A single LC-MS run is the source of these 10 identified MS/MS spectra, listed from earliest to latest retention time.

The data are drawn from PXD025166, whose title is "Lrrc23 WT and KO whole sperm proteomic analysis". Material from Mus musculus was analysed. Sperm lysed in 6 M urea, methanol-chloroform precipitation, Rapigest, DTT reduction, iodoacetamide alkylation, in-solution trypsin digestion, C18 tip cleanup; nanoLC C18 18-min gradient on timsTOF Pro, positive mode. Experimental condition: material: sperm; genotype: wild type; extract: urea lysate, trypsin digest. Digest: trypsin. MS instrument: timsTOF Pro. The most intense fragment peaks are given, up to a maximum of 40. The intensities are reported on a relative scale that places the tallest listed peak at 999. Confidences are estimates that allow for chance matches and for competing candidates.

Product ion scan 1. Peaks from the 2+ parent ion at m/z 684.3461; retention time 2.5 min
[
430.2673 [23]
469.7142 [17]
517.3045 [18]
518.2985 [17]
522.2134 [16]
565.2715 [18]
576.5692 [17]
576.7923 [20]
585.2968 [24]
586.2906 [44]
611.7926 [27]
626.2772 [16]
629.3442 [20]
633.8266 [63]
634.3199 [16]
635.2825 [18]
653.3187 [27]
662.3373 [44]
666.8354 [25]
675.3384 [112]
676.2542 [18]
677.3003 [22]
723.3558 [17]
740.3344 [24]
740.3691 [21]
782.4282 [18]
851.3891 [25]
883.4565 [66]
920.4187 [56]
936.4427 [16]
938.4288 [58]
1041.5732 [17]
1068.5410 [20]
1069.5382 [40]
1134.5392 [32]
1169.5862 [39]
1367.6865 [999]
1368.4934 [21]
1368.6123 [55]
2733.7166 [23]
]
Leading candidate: TPTGQTHQSPVSK, probability 0.99
Molecular formula: C57H94N18O21
Calculated mass: 1366.6841 Da
Explained peaks: 430.2673 y4, 469.7142 b9++, 517.3045 y5, 576.7923 y11-NH3++, 585.2968 y11++, 586.2906 b6, 633.8266 y12++, 675.3384 p-H2O++, 723.3558 b7, 782.4282 y7, 851.3891 b8, 883.4565 y8, 920.4187 b9-H2O, 938.4288 b9, 1068.5410 y10, 1134.5392 b11, 1169.5862 y11, 1367.6865 p

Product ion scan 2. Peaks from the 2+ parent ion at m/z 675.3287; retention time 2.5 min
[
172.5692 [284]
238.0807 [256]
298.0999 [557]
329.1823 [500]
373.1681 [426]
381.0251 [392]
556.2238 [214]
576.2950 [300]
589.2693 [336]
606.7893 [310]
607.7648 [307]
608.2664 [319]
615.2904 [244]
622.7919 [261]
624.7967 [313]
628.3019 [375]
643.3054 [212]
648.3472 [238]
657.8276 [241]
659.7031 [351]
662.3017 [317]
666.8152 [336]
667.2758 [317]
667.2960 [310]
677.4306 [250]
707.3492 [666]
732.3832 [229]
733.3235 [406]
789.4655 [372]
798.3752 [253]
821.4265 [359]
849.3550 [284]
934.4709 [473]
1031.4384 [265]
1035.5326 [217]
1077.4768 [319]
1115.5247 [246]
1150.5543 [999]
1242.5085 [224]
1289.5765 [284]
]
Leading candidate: AQDTNLTSEDKK, probability 0.90
Molecular formula: C54H92N16O24
Calculated mass: 1348.6470 Da
Explained peaks: 298.0999 b3-NH3, 329.1823 internal-TNL, 373.1681 internal-EDK, 643.3054 b6, 666.8152 p-NH3++, 707.3492 y6, 934.4709 y8, 1035.5326 y9, 1150.5543 y10

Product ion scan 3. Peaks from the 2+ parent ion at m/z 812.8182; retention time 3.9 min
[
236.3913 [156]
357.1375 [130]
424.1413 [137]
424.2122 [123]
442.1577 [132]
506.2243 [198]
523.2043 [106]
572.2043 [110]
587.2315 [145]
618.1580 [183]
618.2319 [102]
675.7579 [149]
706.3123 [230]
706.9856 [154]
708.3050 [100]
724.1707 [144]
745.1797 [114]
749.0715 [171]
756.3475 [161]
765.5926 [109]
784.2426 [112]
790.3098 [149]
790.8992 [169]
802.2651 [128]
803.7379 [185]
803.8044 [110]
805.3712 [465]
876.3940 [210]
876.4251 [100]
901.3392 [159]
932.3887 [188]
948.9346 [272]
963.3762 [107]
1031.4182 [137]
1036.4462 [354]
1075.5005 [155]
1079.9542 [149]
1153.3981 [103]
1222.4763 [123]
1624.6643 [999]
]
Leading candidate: EGESGEC[Carbamidomethyl]AVAESEDR, probability 0.90
Molecular formula: C61H97N19O31S
Calculated mass: 1623.6319 Da
Explained peaks: 442.1577 b5-H2O, 506.2243 y4, 618.2319 y5-NH3, 706.3123 y6, 802.2651 b8-H2O, 803.8044 p-H2O++, 805.3712 y7, 876.3940 y8, 901.3392 b9-H2O, 1036.4462 y9, 1222.4763 y11

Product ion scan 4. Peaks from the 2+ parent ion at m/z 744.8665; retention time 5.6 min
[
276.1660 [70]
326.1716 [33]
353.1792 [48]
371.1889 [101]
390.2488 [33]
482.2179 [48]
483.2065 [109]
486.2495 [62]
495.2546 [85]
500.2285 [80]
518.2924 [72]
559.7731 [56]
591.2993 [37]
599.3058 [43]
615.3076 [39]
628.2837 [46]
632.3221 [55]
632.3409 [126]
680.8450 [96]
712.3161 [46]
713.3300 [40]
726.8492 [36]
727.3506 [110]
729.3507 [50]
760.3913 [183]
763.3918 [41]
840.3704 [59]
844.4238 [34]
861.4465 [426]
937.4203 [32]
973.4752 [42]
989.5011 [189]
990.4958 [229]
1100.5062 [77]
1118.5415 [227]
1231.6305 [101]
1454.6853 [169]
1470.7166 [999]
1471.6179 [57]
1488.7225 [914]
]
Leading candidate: QELEQTQNELTR, probability 0.99
Molecular formula: C60H101N19O25
Calculated mass: 1487.7216 Da
Explained peaks: 276.1660 y2, 353.1792 b3-H2O, 371.1889 b3, 482.2179 b4-H2O, 483.2065 b4-NH3, 486.2495 y8-H2O++, 495.2546 y8++, 500.2285 b4, 518.2924 y4, 559.7731 y9++, 615.3076 y5-NH3, 628.2837 b5, 632.3409 y5, 680.8450 y11++, 712.3161 b6-NH3, 729.3507 b6, 760.3913 y6, 840.3704 b7-NH3, 844.4238 y7-NH3, 861.4465 y7, 989.5011 y8, 990.4958 y8 isotope, 1100.5062 b9, 1118.5415 y9, 1231.6305 y10, 1488.7225 p

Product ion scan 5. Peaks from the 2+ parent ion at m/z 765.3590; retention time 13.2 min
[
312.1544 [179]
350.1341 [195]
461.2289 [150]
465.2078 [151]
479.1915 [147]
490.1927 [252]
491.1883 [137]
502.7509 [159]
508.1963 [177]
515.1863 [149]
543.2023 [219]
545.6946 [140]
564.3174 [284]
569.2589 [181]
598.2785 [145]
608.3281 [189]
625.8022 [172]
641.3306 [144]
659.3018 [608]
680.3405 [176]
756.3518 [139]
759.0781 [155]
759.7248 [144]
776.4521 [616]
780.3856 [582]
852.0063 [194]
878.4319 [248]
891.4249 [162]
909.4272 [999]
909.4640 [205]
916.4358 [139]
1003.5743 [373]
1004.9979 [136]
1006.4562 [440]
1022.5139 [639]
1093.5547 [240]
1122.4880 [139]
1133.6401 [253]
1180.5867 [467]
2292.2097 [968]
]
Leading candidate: DYASALETFAEGQK, probability 0.90
Molecular formula: C67H100N16O25
Calculated mass: 1528.7046 Da
Explained peaks: 350.1341 b3, 461.2289 y4, 490.1927 b5-H2O, 502.7509 y9-H2O++, 508.1963 b5, 756.3518 p-H2O++, 780.3856 y7, 891.4249 y8-H2O, 909.4272 y8, 1022.5139 y9, 1093.5547 y10, 1180.5867 y11

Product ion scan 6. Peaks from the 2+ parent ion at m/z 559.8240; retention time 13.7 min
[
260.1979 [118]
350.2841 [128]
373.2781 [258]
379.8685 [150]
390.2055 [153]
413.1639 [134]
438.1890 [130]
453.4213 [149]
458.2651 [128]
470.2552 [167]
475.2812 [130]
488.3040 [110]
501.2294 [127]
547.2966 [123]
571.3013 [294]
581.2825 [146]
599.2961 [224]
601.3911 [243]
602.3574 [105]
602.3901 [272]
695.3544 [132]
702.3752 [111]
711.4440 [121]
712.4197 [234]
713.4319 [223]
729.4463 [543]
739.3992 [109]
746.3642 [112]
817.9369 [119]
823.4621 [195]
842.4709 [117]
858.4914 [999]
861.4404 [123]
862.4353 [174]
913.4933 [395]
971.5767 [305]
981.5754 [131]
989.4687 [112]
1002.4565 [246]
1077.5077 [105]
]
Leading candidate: FLEQLDLIK, probability 0.99
Molecular formula: C53H87N11O15
Calculated mass: 1117.6383 Da
Explained peaks: 260.1979 y2, 373.2781 y3, 390.2055 b3, 488.3040 y4, 501.2294 b4-NH3, 601.3911 y5, 711.4440 y6-H2O, 712.4197 y6-NH3, 729.4463 y6, 746.3642 b6, 858.4914 y7, 971.5767 y8

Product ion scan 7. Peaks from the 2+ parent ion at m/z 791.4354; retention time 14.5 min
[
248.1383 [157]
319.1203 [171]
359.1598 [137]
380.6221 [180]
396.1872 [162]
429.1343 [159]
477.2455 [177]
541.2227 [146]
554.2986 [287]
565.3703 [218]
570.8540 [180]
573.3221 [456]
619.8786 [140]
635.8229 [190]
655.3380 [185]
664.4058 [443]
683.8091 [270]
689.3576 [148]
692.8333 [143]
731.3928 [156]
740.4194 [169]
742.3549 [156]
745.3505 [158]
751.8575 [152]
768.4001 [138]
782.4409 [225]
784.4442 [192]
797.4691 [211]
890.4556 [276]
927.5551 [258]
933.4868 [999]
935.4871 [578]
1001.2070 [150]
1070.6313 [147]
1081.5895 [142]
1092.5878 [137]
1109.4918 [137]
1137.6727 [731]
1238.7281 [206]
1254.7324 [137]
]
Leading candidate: DVETPLLQITVPEK, probability 0.90
Molecular formula: C71H120N16O24
Calculated mass: 1580.8661 Da
Explained peaks: 565.3703 internal-PLLQI, 573.3221 y5, 619.8786 y11++, 655.3380 b6, 740.4194 a7, 768.4001 b7, 782.4409 p-H2O++, 927.5551 y8, 1092.5878 b10-H2O, 1137.6727 y10, 1238.7281 y11

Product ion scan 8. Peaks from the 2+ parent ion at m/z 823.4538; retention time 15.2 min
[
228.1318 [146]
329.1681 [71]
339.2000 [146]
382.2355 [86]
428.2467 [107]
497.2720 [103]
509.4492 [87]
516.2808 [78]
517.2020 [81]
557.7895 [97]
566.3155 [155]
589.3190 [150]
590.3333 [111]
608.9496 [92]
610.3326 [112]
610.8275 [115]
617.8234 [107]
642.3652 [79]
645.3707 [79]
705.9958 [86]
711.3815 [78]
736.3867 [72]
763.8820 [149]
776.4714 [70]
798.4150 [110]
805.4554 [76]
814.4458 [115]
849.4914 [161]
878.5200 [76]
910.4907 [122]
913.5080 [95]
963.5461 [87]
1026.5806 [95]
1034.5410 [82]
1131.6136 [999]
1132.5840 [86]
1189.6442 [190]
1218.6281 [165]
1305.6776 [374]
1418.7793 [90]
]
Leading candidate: VQLSSPGQLFTALER, probability 0.90
Molecular formula: C73H120N20O23
Calculated mass: 1644.8835 Da
Explained peaks: 228.1318 b2, 428.2467 b4, 497.2720 b5-H2O, 557.7895 y10-NH3++, 566.3155 y10++, 589.3190 y5, 736.3867 y6, 814.4458 p-H2O++, 849.4914 y7, 910.4907 b9, 1034.5410 y9, 1131.6136 y10, 1218.6281 y11, 1305.6776 y12, 1418.7793 y13

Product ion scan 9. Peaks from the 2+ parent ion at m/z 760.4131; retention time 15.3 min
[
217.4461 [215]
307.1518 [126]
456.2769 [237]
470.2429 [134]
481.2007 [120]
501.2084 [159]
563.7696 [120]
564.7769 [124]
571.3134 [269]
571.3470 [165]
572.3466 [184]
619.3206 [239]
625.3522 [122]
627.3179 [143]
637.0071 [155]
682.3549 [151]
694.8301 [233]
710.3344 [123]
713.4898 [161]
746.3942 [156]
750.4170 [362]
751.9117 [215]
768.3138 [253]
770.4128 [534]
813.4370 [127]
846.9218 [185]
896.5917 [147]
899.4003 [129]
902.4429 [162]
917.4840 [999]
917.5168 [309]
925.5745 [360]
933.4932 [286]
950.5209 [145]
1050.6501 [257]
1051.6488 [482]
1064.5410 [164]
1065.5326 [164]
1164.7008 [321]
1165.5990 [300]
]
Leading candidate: IGALTFFAQPDALR, probability 0.90
Molecular formula: C71H110N18O19
Calculated mass: 1518.8195 Da
Explained peaks: 456.2769 b5, 571.3134 y5, 682.3549 y6-NH3, 750.4170 b7, 751.9117 p-NH3++, 770.4128 y7, 917.4840 y8, 1064.5410 y9, 1165.5990 y10

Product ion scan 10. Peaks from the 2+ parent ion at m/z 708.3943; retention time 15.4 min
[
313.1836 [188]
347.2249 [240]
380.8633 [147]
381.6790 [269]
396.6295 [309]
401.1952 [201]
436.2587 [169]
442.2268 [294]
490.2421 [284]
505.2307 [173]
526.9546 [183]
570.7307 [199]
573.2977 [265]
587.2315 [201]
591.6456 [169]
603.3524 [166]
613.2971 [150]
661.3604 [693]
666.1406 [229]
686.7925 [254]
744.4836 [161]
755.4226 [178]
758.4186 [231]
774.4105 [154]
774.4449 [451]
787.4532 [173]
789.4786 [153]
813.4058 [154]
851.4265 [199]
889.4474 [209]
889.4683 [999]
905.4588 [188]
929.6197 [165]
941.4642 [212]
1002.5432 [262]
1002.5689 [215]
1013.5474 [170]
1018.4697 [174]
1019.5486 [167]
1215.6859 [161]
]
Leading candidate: SLAAALDILNSATR, probability 0.90
Molecular formula: C60H106N18O21
Calculated mass: 1414.7780 Da
Explained peaks: 661.3604 y6, 755.4226 b8, 774.4449 y7, 889.4683 y8, 1002.5689 y9, 1215.6859 y12